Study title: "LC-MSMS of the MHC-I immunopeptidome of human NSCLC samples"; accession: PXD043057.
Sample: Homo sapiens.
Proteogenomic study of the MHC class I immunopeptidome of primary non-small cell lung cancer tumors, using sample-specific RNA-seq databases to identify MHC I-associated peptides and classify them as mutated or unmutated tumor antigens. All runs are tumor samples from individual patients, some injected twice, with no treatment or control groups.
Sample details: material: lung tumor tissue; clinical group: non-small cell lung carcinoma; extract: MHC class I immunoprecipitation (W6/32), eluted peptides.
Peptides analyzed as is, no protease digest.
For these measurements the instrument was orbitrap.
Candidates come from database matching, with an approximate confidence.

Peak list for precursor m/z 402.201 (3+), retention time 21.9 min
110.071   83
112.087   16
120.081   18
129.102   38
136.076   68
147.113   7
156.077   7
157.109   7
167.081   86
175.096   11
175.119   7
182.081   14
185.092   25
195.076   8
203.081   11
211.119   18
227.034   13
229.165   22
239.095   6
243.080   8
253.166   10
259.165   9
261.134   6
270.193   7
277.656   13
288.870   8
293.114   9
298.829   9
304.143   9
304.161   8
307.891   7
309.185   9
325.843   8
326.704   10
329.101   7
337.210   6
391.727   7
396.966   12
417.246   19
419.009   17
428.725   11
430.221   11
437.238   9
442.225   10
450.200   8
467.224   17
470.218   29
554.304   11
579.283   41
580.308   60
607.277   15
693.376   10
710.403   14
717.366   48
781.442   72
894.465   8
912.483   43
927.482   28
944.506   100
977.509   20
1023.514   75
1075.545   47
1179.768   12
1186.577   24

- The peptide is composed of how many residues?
  The peptide is 9 residues long.

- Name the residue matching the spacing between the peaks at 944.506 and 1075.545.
  Peak-to-peak difference 131.039; matches methionine (M), residue mass 131.040.

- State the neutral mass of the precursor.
  Neutral mass = 3 × (m/z − 1.00728) = 1203.581 Da.

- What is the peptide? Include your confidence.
  EMARHLREY
Chance of being right: 0.99

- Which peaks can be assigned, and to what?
  y1: 182.081
y3: 467.224
y4: 580.308
y5: 717.366
y6^2: 437.238
y7: 944.506
y8: 1075.545
b7: 894.465
b8: 1023.514
y2-H2O: 293.114
y3-NH3: 450.200
y6-NH3^2: 428.725
y7-NH3: 927.482
b2-H2O: 243.080
b4-H2O: 470.218
b5-H2O: 607.277
b5-H2O^2: 304.143
internal LR: 270.193
imm H: 110.071
imm R-NH3: 112.087
imm Y: 136.076